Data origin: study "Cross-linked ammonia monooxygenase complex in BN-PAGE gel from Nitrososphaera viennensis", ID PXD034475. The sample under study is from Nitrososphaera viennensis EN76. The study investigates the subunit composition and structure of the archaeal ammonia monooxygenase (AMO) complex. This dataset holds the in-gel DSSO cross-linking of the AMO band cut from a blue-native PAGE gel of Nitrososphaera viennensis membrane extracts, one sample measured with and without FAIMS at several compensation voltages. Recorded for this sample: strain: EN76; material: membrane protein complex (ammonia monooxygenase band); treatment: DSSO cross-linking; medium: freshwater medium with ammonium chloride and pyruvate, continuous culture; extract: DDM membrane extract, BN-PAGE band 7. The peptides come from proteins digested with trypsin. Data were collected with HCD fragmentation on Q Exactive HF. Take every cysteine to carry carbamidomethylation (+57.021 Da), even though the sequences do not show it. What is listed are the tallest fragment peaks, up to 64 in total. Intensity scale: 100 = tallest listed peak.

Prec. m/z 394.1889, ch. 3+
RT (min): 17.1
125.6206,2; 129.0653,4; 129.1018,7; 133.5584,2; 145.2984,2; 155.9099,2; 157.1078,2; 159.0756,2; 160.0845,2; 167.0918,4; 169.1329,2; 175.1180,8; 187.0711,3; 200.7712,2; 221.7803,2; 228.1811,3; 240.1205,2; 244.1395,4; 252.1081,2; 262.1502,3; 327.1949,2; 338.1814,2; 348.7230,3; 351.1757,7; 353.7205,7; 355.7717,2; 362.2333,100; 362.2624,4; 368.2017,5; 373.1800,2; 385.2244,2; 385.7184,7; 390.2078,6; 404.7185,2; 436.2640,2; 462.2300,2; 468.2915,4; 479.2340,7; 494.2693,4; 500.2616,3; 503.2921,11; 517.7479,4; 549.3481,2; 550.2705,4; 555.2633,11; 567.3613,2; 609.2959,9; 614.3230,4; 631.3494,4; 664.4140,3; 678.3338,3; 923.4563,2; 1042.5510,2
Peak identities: 175.1180 is y1, 338.1814 is y2, 494.2693 is y4, 609.2959 is y5, 404.7185 is y7(2+), 923.4563 is y8, 462.2300 is y8(2+), 555.2633 is y10(2+), 129.0653 is b2, 157.1078 is y1-H2O, 517.7479 is y9-H2O(2+)
What it could be:
- AGEDAKDGVYR 0.99
Modifications: none
Error: -6.0 ppm
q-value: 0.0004
Observed mass: 1179.545 Da
Order not shown by the fragments: A5-K6, G8-V9